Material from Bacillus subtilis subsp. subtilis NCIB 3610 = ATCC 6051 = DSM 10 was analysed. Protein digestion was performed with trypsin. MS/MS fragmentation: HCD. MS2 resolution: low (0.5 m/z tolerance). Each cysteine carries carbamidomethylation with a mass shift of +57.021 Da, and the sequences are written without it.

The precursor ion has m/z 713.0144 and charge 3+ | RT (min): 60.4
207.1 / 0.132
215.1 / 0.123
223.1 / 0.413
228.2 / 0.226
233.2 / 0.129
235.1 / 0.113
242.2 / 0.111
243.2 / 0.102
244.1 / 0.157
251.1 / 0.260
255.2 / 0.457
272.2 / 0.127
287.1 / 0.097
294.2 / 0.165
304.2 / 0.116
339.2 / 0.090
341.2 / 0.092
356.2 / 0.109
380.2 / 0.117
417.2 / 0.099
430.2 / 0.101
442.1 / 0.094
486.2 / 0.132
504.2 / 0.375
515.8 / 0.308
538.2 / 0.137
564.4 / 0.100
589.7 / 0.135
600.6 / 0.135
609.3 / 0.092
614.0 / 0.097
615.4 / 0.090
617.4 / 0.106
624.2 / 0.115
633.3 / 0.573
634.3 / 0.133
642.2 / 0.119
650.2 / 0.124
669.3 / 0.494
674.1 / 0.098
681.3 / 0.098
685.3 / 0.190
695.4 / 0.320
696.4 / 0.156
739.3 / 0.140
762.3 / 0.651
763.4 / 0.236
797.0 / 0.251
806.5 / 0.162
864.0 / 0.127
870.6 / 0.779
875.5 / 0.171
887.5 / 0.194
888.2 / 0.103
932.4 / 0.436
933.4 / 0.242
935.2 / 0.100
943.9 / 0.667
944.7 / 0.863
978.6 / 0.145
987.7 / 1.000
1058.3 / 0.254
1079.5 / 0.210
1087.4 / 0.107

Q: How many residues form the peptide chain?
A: 17 residues.

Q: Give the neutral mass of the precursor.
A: The calculation (m/z − 1.00728) × 3 returns 2136.021 Da.

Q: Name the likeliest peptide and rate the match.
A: YSFFDRELFGLEESLER [99%]

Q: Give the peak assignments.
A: 304.2 y(2) | 417.2 y(3) | 504.2 y(4) | 633.3 y(5) | 762.3 y(6) | 875.5 y(7) | 932.4 y(8) | 1079.5 y(9) | 739.3 y(12)^2+ | 797.0 y(13)^2+ | 870.6 y(14)^2+ | 943.9 y(15)^2+ | 987.7 y(16)^2+ | 251.1 b(2) | 287.1 y(2)-NH3 | 486.2 y(4)-H2O | 380.2 b(3)-H2O | 642.2 b(5)-H2O | 223.1 a(2) | 634.3 y(5) isotope | 763.4 y(6) isotope | 933.4 y(8) isotope

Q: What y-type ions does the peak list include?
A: y2, y3, y4, y5, y6, y7, y8, y9, y12, y13, y14, y15 and y16.

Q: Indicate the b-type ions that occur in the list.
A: b2.

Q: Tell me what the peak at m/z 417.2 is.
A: m/z: 417.2 | Ion: y(3) | Description: the last 3 residues (LER), charge 1+